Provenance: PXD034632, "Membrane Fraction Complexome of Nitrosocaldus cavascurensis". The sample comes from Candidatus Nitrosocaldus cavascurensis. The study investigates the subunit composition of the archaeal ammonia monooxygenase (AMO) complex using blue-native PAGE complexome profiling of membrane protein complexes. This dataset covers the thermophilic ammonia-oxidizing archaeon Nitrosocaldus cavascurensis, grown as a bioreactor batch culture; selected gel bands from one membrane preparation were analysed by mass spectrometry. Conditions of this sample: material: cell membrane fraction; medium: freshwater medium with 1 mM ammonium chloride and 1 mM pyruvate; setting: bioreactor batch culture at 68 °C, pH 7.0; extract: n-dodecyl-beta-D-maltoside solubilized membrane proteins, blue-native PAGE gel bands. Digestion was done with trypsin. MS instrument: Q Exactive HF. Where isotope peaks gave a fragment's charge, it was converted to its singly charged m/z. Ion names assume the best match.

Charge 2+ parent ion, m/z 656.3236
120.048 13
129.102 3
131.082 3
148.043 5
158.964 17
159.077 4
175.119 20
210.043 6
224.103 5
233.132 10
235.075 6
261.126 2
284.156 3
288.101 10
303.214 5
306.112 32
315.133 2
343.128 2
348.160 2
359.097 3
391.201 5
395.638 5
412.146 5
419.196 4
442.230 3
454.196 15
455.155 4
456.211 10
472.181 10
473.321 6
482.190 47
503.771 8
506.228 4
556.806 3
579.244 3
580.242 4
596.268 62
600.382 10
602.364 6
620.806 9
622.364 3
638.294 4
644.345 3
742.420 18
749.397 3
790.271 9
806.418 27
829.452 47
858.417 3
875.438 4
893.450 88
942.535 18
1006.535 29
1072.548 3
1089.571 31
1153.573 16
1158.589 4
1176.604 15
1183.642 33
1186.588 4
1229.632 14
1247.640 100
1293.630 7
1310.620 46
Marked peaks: 175.119 [y1 +R]; 303.214 [y2 +K]; 473.321 [y4 +GL]; 602.364 [y5 +E]; 749.397 [y6 +M[Oxidation]]; 806.418 [y7 +G]; 893.450 [y8 +S]; 1006.535 [y9 +I]; 503.771 [y9^2]; 1153.573 [y10 +M[Oxidation]]; 620.806 [y11^2 +S]; 159.077 [b2 +AS]; 306.112 [b3 +M[Oxidation]]; 419.196 [b4 +I]; 506.228 [b5 +S]; 742.420 [y7-CH4SO]; 829.452 [y8-CH4SO]; 875.438 [y8-H2O]; 942.535 [y9-CH4SO]; 1089.571 [y10-CH4SO]; 1176.604 [y11-CH4SO]; 288.101 [b3-H2O]; 442.230 [b5-CH4SO]; 131.082 [a2]; 391.201 [a4]; 348.160 [int(SM[Oxidation]I)]
First choice: ASM[Oxidation]ISGM[Oxidation]EGLKR
How sure: very high, 99%
Chemical formula: C52H94N16O19S2; Calculated monoisotopic mass: 1310.6323 Da; Bonds covered: 10 of 11; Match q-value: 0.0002; Organism: Candidatus Nitrosocaldus; Residues the ladder does not order: G9-L10